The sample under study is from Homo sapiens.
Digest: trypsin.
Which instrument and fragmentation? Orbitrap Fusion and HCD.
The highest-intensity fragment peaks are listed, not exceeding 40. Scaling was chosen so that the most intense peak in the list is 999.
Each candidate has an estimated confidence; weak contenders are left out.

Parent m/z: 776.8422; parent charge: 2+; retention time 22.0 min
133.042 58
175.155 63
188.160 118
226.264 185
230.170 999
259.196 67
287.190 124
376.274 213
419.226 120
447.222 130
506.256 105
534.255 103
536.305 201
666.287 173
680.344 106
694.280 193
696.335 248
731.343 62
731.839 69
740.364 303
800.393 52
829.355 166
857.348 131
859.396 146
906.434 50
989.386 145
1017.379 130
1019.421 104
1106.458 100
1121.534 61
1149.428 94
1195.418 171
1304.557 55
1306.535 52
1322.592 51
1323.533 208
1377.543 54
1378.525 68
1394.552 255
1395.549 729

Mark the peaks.
230.170 intact tag, 696.335 y3, 376.274 y1, 536.305 y2, 694.280 b4, 666.287 a4, 829.355 a5, 859.396 y4, 989.386 a6, 857.348 b5, 1017.379 b6, 447.222 b2, 287.190 b1, 419.226 a2, 506.256 a3, 1019.421 y5, 534.255 b3, 1106.458 y6, 259.196 a1, 133.042 imm. C(cam)

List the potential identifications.
[TMT6plex]-GC[Carbamidomethyl]SC[Carbamidomethyl]YC[Carbamidomethyl]C[Carbamidomethyl]K[TMT6plex] [99%]